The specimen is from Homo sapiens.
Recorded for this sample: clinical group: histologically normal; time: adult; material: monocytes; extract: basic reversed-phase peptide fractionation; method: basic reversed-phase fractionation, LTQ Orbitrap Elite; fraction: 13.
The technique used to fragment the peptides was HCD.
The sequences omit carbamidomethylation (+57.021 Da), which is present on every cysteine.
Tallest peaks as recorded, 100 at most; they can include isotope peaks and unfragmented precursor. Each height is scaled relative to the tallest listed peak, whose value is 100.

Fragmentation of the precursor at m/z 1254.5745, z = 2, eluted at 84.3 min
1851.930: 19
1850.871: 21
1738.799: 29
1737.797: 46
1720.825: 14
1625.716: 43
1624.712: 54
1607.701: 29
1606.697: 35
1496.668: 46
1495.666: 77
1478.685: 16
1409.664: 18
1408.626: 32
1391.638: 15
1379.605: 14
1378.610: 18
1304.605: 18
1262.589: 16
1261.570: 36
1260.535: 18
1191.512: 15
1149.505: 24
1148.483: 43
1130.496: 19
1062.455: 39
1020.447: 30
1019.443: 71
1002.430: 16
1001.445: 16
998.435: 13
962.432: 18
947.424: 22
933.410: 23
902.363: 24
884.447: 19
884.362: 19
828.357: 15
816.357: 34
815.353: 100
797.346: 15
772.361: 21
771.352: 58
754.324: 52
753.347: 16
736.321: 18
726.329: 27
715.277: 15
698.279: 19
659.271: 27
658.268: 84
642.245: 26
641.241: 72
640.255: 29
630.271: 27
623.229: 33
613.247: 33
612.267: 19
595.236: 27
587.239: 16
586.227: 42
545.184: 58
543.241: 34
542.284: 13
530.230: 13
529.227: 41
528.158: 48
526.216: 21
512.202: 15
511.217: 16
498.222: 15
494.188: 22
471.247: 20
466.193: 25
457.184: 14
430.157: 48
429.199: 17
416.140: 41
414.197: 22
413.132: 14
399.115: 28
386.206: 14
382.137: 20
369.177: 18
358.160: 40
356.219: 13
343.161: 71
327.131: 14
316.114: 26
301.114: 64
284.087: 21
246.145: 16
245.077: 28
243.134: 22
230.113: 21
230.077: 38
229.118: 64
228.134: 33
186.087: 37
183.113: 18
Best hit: IDNADELLESFLEGFHDESTQV (very high)
Theoretical neutral mass: 2507.1340 Da
Mass error: +0.2 ppm
Share of listed intensity explained: 65%
Bond coverage: 14 of 21
Precursor neutral mass: 2507.134 Da
Residues whose order the peaks leave open: I1-D2, G14-F15, H16-T20, Q21-V22
Annotation: 246.15 y2 | 815.35 y7 | 1019.44 y9 | 1148.48 y10 | 1261.57 y11 | 1408.63 y12 | 1495.67 y13 | 1624.71 y14 | 1737.80 y15 | 1850.87 y16 | 229.12 b2 | 343.16 b3 | 414.20 b4 | 529.23 b5 | 658.27 b6 | 771.35 b7 | 228.13 y2-H2O | 797.35 y7-H2O | 1606.70 y14-H2O | 511.22 b5-H2O | 512.20 b5-NH3 | 640.26 b6-H2O | 641.24 b6-NH3 | 753.35 b7-H2O | 754.32 b7-NH3 | 386.21 a4 | 630.27 a6 | 186.09 internal NA | 230.08 internal DN | 230.11 internal TQ | 243.13 internal EL | 245.08 internal DE | 301.11 internal DNA | 316.11 internal ADE | 356.22 internal ELL | 358.16 internal DEL | 382.14 internal HDE | 416.14 internal DNAD | 429.20 internal ADEL | 430.16 internal NADE | 457.18 internal GFHD | 471.25 internal DELL | 530.23 b5 13C | 642.25 b6-NH3 13C | 659.27 b6 13C | 772.36 b7 13C | 816.36 y7 13C | 1020.45 y9 13C | 1496.67 y13 13C | 1607.70 y14-H2O 13C | 1625.72 y14 13C | 1738.80 y15 13C